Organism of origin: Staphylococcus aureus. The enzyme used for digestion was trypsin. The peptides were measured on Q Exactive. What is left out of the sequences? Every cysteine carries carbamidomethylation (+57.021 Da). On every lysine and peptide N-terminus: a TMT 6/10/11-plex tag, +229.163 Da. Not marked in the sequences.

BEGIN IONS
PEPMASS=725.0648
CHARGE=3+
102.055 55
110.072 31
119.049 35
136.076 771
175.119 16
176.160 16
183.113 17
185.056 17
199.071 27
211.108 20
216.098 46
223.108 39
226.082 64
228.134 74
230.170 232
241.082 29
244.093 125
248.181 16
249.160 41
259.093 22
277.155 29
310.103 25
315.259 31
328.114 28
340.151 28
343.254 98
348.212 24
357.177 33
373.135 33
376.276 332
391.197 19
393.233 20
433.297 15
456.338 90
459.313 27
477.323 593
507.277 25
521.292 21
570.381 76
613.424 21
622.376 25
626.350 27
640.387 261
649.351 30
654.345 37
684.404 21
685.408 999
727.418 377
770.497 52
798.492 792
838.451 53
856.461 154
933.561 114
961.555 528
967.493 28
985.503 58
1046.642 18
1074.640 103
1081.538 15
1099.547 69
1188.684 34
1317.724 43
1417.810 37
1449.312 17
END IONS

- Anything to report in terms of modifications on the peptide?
  No reportable modification.

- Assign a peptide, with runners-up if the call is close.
  - LLNDLYLNEESYTK, 99%

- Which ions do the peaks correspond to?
  102.055 [immonium E], 136.076 [immonium Y], 216.098 [int(NE-CO)], 226.082 [int(NE-H2O)], 228.134 [int(LN)], 230.170 [tag ion], 241.082 [int(EE-H2O)], 244.093 [int(NE)], 249.160 [int(LY-CO)], 259.093 [int(EE)], 277.155 [int(LY)], 315.259 [a1+], 343.254 [b1+], 357.177 [int(LNE)], 373.135 [int(NEE)], 376.276 [y1+], 391.197 [int(YLN)], 456.338 [b2+], 459.313 [y2-H2O+], 477.323 [y2+], 570.381 [b3+], 622.376 [y3-H2O+], 640.387 [y3+], 685.408 [b4+], 727.418 [y4+], 770.497 [a5+], 798.492 [b5+], 838.451 [y5-H2O+], 856.461 [y5+], 933.561 [a6+], 961.555 [b6+], 967.493 [y6-H2O+], 985.503 [y6+], 1046.642 [a7+], 1074.640 [b7+], 1081.538 [y7-H2O+], 1099.547 [y7+], 1188.684 [b8+], 1317.724 [b9+]

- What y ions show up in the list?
  y1, y2, y3, y4, y5, y6 and y7.

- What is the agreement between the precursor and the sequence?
  The m/z calculates to 725.0646, so the error is +0.3 ppm.